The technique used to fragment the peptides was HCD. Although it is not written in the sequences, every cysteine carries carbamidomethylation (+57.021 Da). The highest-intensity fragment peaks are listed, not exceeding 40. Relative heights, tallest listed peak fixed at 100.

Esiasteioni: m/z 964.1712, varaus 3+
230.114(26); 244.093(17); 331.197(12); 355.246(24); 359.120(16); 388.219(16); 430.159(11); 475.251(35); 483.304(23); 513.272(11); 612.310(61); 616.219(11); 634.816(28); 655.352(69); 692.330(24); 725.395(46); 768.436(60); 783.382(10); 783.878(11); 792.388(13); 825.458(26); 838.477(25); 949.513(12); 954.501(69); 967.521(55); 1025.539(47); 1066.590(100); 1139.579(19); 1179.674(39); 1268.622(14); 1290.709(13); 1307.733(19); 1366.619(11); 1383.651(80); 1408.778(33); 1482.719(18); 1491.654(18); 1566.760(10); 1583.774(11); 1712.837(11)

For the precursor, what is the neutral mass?
Taking the proton mass 1.00728 off the m/z and then multiplying by 3 gives 2889.492 Da.

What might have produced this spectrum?
RVVQGDIGEANEDVTQIVEILHSGPSK (confidence 0.99)

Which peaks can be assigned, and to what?
int TQ at 230.114, int NE at 244.093, y3 at 331.197, b3 at 355.246, int NED at 359.120, y4 at 388.219, int ANED at 430.159, y5 at 475.251, b4 at 483.304, b10²⁺ at 513.272, y6 at 612.310, b12²⁺ at 634.816, b6 at 655.352, b13²⁺ at 692.330, y7 at 725.395, b7 at 768.436, b15-H2O²⁺ at 783.382, b15-NH3²⁺ at 783.878, b15²⁺ at 792.388, b8 at 825.458, y8 at 838.477, y9-H2O at 949.513, b9 at 954.501, y9 at 967.521, b10 at 1025.539, y10 at 1066.590, b11 at 1139.579, y11 at 1179.674, b12 at 1268.622, y12-NH3 at 1290.709, y12 at 1307.733, b13-NH3 at 1366.619, b13 at 1383.651, y13 at 1408.778, b14 at 1482.719, b15 at 1583.774

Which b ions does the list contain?
b3, b4, b6, b7, b8, b9, b10, b11, b12, b13, b14 and b15.